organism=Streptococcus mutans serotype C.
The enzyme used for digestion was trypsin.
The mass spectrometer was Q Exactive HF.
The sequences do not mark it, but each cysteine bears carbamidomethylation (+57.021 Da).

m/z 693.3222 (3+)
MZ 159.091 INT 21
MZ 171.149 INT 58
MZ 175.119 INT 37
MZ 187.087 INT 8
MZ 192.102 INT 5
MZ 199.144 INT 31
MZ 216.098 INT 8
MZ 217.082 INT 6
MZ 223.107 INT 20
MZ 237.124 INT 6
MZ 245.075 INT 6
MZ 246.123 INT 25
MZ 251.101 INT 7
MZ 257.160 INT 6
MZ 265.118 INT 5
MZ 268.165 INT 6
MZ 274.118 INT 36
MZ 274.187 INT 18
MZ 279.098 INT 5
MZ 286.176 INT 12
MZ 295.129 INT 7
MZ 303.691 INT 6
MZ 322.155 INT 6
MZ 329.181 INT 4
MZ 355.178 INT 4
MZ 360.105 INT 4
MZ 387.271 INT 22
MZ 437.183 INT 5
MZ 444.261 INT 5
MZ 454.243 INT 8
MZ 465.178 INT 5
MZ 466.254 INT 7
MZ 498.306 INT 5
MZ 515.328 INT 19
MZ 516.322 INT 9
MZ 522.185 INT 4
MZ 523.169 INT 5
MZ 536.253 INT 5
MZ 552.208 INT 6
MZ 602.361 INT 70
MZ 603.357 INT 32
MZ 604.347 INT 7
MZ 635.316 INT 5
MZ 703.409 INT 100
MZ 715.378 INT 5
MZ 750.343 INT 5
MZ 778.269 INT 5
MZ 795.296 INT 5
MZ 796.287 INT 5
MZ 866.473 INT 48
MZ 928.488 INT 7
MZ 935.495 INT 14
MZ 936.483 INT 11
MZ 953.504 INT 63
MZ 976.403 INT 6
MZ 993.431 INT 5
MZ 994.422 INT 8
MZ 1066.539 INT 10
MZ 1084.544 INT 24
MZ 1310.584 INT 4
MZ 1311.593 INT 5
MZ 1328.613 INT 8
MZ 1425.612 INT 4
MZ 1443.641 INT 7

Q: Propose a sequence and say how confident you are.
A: VVSWYDN[Deamidated]EMSYTSQLVR (0.95)

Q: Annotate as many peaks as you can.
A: y6 at 703.409; y5 at 602.361; y8 at 953.504; a2 at 171.149; y7 at 866.473; y1 at 175.119; internal SW at 274.118; b2 at 199.144; internal SW-CO at 246.123; y9 at 1084.544; y3 at 387.271; W immonium at 159.091; internal SY-CO at 223.107; y4 at 515.328; y2 at 274.187; y8-H2O at 935.495; b3 at 286.176; y8-NH3 at 936.483; y9-H2O at 1066.539; internal SQ at 216.098; b4-H2O at 454.243; b8 at 994.422; y11 at 1328.613; internal SY at 251.101; y12 at 1443.641; b3-H2O at 268.165; y2-NH3 at 257.160; internal N[Deamidated]E at 245.075; internal YT-CO at 237.124; internal SWYD at 552.208; internal N[Deamidated]E-CO at 217.082; b8-H2O at 976.403; internal YD at 279.098; internal YDN[Deamidated]E at 523.169; internal SWY at 437.183; y4-NH3 at 498.306; internal YT at 265.118; internal WYD at 465.178; y11-NH3 at 1311.593; b5 at 635.316; b6 at 750.343; internal VSWY at 536.253; internal DN[Deamidated]E at 360.105; internal SQL at 329.181

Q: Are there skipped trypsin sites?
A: None present.

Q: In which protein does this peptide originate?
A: Glyceraldehyde-3-phosphate dehydrogenase (gapC, Q8DVV3), residues 311 to 327.

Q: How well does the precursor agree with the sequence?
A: By calculation the m/z is 693.3227, which means an error of -0.7 ppm.